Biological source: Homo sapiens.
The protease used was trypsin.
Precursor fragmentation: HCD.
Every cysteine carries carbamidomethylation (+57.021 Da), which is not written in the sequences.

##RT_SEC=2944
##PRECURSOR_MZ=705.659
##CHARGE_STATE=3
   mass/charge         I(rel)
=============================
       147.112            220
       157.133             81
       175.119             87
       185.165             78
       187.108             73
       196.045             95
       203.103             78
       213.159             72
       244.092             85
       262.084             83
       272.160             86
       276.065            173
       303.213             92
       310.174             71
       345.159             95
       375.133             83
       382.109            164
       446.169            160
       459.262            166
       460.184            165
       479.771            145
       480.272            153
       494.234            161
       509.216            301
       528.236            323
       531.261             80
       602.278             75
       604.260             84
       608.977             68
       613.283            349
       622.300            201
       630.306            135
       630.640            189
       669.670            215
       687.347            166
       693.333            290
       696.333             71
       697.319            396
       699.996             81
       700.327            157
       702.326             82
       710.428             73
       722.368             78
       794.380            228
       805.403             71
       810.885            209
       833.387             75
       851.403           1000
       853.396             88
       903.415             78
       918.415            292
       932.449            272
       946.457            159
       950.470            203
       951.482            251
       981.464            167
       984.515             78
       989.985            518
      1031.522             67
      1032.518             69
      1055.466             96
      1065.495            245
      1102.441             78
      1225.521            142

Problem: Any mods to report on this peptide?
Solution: Negative.

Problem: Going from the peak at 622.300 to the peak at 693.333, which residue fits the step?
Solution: The residue mass of alanine (A) is 71.037, which matches the gap of 71.033.

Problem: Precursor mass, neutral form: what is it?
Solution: 2113.955 Da = 3 × (m/z − 1.00728).

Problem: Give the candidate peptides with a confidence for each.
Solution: DRDYRALCDVGTAISCSR
Reliability: 0.99

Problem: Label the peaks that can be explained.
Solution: [(175.119, "y1"), (272.160, "internal-AIS"), (345.159, "internal-ALC"), (375.133, "internal-CDV"), (460.184, "internal-ALCD"), (509.216, "y4"), (604.260, "y11-H2O 2+"), (622.300, "y5"), (693.333, "y6"), (794.380, "y7"), (833.387, "y8-H2O"), (851.403, "y8"), (918.415, "b16-H2O 2+"), (950.470, "y9"), (1065.495, "y10"), (1225.521, "y11")]

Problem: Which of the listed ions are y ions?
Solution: y1, y4, y5, y6, y7, y8, y9, y10 and y11.